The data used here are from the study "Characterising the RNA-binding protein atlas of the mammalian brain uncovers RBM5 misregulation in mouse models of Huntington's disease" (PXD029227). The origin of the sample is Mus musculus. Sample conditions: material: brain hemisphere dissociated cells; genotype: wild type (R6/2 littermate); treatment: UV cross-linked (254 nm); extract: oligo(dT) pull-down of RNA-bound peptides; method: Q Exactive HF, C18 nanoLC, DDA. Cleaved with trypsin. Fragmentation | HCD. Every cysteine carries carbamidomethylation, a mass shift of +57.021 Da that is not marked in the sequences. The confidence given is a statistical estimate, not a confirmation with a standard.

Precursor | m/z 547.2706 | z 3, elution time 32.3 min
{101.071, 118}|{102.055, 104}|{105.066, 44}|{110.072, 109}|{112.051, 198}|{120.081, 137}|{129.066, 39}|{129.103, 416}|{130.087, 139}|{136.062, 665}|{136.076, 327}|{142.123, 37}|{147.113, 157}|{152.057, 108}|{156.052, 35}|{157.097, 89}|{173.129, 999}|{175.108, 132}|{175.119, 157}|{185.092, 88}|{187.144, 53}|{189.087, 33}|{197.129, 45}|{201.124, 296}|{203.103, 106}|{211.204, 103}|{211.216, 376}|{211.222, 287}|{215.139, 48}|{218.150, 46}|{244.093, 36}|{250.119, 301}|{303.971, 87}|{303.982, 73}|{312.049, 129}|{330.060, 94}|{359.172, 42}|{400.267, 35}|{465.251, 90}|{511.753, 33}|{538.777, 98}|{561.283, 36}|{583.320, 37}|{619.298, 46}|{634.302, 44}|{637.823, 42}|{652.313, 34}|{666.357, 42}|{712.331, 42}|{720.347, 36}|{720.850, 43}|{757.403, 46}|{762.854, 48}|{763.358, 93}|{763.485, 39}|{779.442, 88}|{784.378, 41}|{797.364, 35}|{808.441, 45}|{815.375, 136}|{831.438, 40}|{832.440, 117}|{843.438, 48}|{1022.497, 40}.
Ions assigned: {"101.07": "immonium Q", "102.06": "immonium E", "110.07": "immonium H", "129.10": "y(1)-18", "130.09": "y(1)-17", "136.08": "immonium Y", "147.11": "y(1)", "173.13": "a(2)", "201.12": "b(2)", "218.15": "y(2)", "511.75": "y(8)^2+", "583.32": "y(5)", "619.30": "y(10)^2+", "720.35": "y(12)^2+", "720.85": "y(12)^2+ M+1", "763.36": "b(7)-18", "1022.50": "y(8)"}
Proposed peptides:
1) SLTTSQYLM(+31.99)HEVAK - 40%
Observed mass: 1638.790 Da